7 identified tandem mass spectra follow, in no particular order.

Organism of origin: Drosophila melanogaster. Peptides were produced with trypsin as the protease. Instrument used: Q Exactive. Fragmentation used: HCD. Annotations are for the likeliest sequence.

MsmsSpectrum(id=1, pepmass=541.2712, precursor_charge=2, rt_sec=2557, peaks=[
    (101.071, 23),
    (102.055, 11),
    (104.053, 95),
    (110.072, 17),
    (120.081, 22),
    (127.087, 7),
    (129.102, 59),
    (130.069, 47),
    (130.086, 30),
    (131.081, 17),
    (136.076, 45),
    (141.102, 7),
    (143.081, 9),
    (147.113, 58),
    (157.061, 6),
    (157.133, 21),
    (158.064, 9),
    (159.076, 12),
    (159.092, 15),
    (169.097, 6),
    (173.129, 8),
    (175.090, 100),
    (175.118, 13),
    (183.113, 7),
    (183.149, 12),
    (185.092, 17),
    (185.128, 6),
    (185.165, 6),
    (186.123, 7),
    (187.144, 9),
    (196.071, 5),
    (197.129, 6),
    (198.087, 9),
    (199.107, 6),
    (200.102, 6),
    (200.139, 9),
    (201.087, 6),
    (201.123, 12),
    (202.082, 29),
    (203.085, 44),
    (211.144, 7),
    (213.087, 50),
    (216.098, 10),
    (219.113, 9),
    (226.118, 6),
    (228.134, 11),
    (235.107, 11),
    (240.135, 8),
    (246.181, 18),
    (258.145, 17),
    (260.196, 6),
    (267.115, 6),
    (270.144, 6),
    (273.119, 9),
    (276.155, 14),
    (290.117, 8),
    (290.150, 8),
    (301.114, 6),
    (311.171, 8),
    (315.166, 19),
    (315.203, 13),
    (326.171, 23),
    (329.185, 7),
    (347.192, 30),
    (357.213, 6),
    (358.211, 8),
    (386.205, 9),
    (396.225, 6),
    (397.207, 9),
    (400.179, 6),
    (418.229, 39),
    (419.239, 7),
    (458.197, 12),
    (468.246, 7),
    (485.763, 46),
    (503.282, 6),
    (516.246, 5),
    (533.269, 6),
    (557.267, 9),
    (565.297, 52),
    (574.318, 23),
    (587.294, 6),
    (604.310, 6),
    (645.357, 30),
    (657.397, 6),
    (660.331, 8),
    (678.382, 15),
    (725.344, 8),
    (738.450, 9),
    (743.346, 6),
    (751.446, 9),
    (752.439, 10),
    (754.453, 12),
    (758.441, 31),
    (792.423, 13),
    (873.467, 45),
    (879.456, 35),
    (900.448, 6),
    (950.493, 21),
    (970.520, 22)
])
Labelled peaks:
ion	m/z
y1	147.113
y2	276.155
y3	347.192
y4	418.229
y5	565.297
y6	678.382
y7	792.423
y8	879.456
y9	950.493
b2	203.085
b3	290.117
y1-18	129.102
y1-17	130.086
y2-18	258.145
y3-18	329.185
a2	175.090
internal-ASN	273.119
internal-FAA	290.150
internal-SNI	315.166
internal-ASNI	386.205
immonium E	102.055
immonium M	104.053
immonium F	120.081
Top hit: MASNIFAAEK, confident
Precursor neutral mass: 1080.528 Da

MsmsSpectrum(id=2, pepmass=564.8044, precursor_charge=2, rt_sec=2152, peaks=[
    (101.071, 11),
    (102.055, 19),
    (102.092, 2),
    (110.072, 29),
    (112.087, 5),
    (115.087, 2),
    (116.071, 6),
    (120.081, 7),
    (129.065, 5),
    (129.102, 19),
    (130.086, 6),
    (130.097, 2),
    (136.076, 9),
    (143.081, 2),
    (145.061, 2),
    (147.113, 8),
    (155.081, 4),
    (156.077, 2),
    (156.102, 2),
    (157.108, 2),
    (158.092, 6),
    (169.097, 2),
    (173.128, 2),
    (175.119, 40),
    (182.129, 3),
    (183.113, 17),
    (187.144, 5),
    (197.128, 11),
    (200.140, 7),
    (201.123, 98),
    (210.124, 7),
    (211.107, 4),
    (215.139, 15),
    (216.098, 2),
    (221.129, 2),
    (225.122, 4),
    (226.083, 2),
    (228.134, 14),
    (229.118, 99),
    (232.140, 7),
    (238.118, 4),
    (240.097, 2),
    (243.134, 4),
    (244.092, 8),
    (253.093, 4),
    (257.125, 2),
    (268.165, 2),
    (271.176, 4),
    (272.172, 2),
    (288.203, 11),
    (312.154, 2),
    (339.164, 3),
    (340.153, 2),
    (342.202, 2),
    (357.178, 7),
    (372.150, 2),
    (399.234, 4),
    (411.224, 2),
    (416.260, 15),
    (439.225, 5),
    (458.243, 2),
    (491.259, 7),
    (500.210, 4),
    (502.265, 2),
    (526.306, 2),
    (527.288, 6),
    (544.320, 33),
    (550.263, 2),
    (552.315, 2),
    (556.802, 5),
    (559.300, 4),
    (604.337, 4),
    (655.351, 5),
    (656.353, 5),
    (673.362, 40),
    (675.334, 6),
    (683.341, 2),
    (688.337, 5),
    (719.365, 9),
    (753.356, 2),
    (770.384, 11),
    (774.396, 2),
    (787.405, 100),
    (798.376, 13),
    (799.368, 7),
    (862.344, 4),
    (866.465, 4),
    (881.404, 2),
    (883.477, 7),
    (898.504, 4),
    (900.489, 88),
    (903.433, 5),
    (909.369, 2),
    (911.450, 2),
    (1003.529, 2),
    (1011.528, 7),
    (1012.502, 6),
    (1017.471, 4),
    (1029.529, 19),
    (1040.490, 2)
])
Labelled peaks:
ion	m/z
y1	175.119
y2	288.203
y3	416.260
y4	544.320
y5	673.362
y6	787.405
y7	900.489
y8	1029.529
b2	229.118
b3	342.202
y1-18	157.108
y1-17	158.092
y2-17	271.176
y3-17	399.234
y4-18	526.306
y4-17	527.288
y5-18	655.351
y6-17	770.384
y8-18	1011.528
y8-17	1012.502
b2-18	211.107
a2	201.123
internal-IN-28	200.140
internal-EI-28	215.139
internal-NE-28	216.098
internal-EI-18	225.122
internal-NE-18	226.083
internal-IN	228.134
internal-EI	243.134
internal-NE	244.092
internal-QQ	257.125
internal-EIN-18	339.164
internal-EIN	357.178
internal-NEQ	372.150
internal-NEQQ	500.210
immonium Q	101.071
immonium E	102.055
immonium R-17	112.087
Top hit: VEINEQQLR, confident
Precursor neutral mass: 1127.594 Da

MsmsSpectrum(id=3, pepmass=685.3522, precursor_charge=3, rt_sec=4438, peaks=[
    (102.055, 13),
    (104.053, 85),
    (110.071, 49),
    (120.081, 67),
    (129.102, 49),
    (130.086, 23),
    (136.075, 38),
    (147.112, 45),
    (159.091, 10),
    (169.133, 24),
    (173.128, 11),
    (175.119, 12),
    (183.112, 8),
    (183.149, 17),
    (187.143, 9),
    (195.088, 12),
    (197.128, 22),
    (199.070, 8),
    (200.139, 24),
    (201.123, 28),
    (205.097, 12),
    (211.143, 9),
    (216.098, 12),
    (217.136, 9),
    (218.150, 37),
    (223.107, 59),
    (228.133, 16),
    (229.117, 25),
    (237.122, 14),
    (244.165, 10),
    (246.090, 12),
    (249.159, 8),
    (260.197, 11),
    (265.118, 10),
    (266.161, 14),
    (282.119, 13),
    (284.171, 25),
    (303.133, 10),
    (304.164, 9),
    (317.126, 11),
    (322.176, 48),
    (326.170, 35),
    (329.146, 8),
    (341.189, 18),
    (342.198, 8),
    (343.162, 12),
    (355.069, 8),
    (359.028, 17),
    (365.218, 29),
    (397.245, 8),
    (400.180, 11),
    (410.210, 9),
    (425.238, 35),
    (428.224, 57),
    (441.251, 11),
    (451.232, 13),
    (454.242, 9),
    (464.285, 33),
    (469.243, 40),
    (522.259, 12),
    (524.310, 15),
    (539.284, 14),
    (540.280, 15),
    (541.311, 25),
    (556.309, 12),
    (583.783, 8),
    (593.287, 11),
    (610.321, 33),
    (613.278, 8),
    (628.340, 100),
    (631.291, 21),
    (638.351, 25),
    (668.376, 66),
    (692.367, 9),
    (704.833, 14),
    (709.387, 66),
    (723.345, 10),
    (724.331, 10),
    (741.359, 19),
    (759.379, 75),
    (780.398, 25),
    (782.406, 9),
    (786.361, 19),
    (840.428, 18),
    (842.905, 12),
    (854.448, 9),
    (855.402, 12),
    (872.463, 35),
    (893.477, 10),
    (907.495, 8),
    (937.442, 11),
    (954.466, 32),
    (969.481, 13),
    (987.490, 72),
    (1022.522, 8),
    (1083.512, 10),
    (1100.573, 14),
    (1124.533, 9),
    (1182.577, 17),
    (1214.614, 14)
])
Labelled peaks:
ion	m/z
y1	147.112
y2	284.171
y3	341.189
y4	428.224
y5	541.311
y6	628.340
y7	759.379
y8	872.463
y9	987.490
y10	1100.573
y11	1214.614
b2	197.128
b4	425.238
b5	524.310
b6	638.351
b7	709.387
b8	840.428
b9	954.466
b11	1182.577
y1-18	129.102
y1-17	130.086
y2-18	266.161
y4-18	410.210
y8-18	854.448
y9-18	969.481
b9-17	937.442
a2	169.133
a4	397.245
internal-SI-28	173.128
internal-SI-18	183.112
internal-PL-28	183.149
internal-GH	195.088
internal-NI-28	200.139
internal-SI	201.123
internal-PL	211.143
internal-NI	228.133
internal-LD	229.117
internal-MN	246.090
internal-SGH	282.119
internal-NAM	317.126
internal-PLD	326.170
internal-DVN	329.146
internal-NID	343.162
internal-DVNA	400.180
internal-PLDVN	539.284
internal-PLDVNA	610.321
immonium M	104.053
immonium H	110.071
Top hit: VPLDVNAMNIDLMSISGHK, probable; or PVLDVNAMNIDLMSISGHK, unlikely
Precursor neutral mass: 2053.035 Da

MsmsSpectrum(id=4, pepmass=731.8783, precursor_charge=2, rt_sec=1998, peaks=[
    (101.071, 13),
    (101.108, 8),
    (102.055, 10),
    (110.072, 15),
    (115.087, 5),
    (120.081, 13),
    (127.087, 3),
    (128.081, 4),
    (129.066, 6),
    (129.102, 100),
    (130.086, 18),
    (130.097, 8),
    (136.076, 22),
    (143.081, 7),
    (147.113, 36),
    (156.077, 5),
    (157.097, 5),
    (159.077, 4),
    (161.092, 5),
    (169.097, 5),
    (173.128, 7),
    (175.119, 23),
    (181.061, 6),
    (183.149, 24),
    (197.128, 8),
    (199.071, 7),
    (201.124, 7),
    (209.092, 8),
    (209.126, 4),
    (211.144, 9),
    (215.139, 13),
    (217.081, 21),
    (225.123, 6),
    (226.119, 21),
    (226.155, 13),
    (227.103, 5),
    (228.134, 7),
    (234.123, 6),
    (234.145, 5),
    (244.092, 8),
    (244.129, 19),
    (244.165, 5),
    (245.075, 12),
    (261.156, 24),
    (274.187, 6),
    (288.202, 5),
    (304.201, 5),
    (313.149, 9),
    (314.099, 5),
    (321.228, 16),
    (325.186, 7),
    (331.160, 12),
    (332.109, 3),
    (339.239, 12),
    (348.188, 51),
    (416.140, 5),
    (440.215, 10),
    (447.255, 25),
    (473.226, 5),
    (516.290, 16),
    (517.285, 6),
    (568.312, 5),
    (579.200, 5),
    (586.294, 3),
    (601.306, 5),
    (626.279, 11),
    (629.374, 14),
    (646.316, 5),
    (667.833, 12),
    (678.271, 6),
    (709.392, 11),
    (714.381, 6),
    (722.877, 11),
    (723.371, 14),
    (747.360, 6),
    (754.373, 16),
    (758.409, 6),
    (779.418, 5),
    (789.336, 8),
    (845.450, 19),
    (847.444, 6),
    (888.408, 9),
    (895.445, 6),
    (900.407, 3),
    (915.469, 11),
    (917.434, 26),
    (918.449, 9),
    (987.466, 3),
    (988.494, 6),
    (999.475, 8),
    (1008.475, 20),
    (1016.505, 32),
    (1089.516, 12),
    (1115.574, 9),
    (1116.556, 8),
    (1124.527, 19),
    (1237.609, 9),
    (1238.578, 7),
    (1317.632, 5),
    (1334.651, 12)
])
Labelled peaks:
ion	m/z
y1	147.113
y2	261.156
y3	348.188
y4	447.255
y6	709.392
y8	895.445
y10	1124.527
y11	1237.609
y12	1334.651
y12^2	667.833
b2	226.155
b3	339.239
b5	568.312
b7	754.373
b8	917.434
b9	1016.505
b10	1115.574
y1-18	129.102
y1-17	130.086
y2-17	244.129
y3-17	331.160
y12-17	1317.632
b2-17	209.126
b3-18	321.228
b8-17	900.407
b9-17	999.475
a1	101.108
precursor-18^2	722.877
precursor-17^2	723.371
internal-PIN	325.186
internal-NDAD	416.140
internal-PIND	440.215
internal-PINDAD	626.279
immonium Y	136.076
Top hit: KPINDADYVVSNK, confident
Precursor neutral mass: 1461.742 Da

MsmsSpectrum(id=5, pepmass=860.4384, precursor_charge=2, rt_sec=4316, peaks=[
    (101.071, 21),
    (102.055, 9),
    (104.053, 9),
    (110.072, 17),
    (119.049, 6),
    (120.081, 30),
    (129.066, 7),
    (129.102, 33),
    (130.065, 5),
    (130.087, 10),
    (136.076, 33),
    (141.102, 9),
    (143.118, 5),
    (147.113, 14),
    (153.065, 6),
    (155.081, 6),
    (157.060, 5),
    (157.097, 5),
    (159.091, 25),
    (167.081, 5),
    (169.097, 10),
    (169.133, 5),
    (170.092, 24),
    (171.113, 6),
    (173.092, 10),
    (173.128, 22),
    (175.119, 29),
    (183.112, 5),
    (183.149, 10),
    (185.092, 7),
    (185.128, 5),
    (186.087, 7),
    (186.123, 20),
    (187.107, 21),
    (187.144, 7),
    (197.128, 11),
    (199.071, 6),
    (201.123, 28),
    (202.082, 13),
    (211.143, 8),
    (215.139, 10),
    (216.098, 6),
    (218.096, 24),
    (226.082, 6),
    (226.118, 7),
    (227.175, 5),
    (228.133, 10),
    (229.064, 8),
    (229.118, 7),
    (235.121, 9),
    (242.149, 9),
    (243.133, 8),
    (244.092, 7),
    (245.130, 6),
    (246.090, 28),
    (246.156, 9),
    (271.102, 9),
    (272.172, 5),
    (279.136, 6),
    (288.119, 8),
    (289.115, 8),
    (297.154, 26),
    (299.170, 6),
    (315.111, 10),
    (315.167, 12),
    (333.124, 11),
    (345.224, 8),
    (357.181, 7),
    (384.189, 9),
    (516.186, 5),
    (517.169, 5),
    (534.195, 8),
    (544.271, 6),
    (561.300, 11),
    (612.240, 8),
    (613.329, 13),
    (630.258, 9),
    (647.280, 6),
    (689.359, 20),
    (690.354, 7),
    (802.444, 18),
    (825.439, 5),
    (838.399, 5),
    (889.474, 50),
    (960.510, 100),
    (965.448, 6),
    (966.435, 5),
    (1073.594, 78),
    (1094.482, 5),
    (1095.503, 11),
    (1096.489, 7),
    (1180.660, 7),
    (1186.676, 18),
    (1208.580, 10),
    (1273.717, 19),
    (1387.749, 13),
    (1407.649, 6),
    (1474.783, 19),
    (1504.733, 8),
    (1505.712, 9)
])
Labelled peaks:
ion	m/z
y1	175.119
y2	246.156
y3	345.224
y5	561.300
y6	689.359
y7	802.444
y8	889.474
y9	960.510
y10	1073.594
y11	1186.676
y12	1273.717
y13	1387.749
y14	1474.783
b2	246.090
b3	333.124
b5	534.195
b6	647.280
y5-17	544.271
b2-17	229.064
b3-18	315.111
b5-18	516.186
b5-17	517.169
b6-17	630.258
a2	218.096
internal-VA-28	143.118
internal-VA	171.113
internal-SL-28	173.128
internal-SL-18	183.112
internal-IA	185.128
internal-SL	201.123
internal-SN	202.082
internal-QS	216.098
internal-LI	227.175
internal-EV	229.118
internal-IQ	242.149
internal-SNS-18	271.102
internal-SNS	289.115
internal-NSL-18	297.154
internal-NSL	315.167
immonium Q	101.071
immonium E	102.055
immonium M	104.053
Top hit: NMSNSLIASIQSEVAR, confident
Precursor neutral mass: 1718.862 Da

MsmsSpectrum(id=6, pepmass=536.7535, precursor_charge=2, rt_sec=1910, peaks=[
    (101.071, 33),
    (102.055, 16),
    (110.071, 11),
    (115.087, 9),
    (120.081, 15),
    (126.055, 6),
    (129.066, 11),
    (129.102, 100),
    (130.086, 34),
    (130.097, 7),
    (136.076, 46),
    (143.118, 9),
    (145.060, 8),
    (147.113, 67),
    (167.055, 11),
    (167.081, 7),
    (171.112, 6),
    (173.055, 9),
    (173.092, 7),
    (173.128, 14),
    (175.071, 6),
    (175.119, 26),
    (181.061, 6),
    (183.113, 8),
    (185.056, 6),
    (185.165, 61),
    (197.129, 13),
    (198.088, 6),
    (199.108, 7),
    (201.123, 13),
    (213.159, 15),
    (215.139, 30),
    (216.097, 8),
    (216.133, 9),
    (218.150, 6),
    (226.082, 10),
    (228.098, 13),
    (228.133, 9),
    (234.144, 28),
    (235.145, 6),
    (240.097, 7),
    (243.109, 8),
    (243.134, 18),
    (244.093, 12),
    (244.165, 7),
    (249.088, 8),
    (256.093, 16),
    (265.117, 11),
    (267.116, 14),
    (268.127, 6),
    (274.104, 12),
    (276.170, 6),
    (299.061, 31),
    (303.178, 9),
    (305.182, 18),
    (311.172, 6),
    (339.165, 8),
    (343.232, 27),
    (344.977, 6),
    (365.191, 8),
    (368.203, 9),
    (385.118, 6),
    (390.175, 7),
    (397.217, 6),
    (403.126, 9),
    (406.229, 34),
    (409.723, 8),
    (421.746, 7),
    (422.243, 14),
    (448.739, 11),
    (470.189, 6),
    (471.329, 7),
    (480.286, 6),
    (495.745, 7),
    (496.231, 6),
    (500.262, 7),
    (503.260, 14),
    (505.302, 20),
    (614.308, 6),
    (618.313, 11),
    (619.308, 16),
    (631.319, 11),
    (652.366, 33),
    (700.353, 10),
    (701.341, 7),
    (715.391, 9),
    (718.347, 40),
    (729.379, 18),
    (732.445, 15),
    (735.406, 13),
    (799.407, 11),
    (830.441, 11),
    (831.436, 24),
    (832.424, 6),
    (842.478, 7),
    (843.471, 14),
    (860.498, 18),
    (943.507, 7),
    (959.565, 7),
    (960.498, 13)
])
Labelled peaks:
ion	m/z
y1	147.113
y2	234.144
y3	305.182
y4	406.229
y5	505.302
y6	652.366
y7	799.407
b2	173.055
b3	274.104
y1-18	129.102
y1-17	130.086
y2-18	216.133
y7-64	735.406
b3-18	256.093
b4-18	403.126
a2	145.060
immonium F	120.081
Top hit: DGTM(+15.99)FVTASK, confident
Precursor neutral mass: 1071.492 Da

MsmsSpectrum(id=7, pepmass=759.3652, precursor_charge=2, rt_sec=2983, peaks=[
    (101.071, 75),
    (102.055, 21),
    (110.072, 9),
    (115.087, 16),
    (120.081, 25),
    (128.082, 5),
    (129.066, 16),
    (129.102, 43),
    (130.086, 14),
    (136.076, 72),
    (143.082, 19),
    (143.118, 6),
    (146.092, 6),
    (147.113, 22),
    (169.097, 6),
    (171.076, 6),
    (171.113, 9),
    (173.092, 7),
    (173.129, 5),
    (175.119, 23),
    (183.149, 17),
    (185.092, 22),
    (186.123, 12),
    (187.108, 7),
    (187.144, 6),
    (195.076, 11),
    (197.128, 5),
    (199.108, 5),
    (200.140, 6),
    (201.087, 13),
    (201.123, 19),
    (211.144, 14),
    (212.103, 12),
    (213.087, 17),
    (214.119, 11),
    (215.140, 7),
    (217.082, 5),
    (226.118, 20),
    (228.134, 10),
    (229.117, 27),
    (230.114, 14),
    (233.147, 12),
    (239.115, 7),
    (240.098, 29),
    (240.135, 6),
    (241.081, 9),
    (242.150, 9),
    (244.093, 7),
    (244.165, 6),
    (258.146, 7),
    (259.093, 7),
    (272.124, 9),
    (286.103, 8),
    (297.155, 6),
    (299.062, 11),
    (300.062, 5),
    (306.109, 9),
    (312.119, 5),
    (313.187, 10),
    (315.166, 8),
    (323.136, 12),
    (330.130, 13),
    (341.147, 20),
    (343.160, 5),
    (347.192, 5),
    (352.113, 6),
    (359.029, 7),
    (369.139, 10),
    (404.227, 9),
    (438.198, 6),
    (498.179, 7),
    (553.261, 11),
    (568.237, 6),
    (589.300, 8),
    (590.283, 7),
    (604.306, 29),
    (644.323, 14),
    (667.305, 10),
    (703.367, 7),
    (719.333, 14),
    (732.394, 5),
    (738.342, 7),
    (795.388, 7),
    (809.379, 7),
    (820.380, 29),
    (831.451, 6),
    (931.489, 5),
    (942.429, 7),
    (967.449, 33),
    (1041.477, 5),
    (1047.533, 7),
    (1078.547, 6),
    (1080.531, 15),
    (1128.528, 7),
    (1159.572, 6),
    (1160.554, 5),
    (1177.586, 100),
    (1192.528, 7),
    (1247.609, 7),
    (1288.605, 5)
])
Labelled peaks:
ion	m/z
y1	175.119
y3	404.227
y5	604.306
y6	719.333
y7	820.380
y8	967.449
y9	1080.531
y10	1177.586
y10^2	589.300
b2	213.087
b3	341.147
b4	438.198
y10-18	1159.572
y10-17	1160.554
y11-18^2	644.323
b2-18	195.076
b3-18	323.136
a2	185.092
immonium Q	101.071
immonium E	102.055
immonium F	120.081
Top hit: DPQPLFTDAETQR, confident
Precursor neutral mass: 1516.716 Da